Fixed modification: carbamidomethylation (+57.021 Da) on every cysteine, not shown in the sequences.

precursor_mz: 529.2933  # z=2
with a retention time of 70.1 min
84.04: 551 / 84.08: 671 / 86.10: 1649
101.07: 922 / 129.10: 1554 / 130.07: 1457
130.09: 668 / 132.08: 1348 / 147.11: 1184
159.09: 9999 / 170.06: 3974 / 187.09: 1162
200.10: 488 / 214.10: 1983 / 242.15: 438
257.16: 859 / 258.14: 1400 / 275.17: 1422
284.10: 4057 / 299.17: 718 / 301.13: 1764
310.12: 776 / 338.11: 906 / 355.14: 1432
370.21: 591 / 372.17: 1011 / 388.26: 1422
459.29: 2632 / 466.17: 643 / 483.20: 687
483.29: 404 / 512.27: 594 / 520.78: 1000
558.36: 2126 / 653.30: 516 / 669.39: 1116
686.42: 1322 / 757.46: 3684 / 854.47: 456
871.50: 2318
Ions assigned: 84.04 immonium Q-NH3, 84.08 immonium K-NH3, 86.10 immonium L/I, 101.07 immonium Q, 129.10 y1-H2O, 130.09 y1-NH3, 147.11 y1, 159.09 immonium W, 200.10 int AQ, 242.15 int LQ, 257.16 y2-H2O, 258.14 y2-NH3, 275.17 y2, 284.10 b2-NH3, 299.17 int AQV, 301.13 b2, 355.14 b3-NH3, 370.21 int AQVA, 372.17 b3, 388.26 y3, 459.29 y4, 483.20 b4-NH3, 520.78 prec-NH3++, 558.36 y5, 653.30 b6-NH3, 669.39 y6-NH3, 686.42 y6, 757.46 y7, 854.47 y8-NH3, 871.50 y8
Proposed peptide: WNAQVALQK
Probability correct: 99%
Modified residues: none
Formula: C48H76N14O13
Calculated monoisotopic mass: 1056.5716 Da
Mass error: +0.4 ppm
Bond coverage: 8 of 8
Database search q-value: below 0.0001
Taxon: Pseudomonas aeruginosa
Measured neutral mass: 1056.572 Da

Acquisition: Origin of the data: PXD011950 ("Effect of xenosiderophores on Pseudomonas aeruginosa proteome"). This one is from Pseudomonas aeruginosa PAO1. Conditions of this sample: strain: PAO1; material: cell lysate; medium: iron-starvation medium. Enzymatic digestion was performed using trypsin. Instrument | Q Exactive.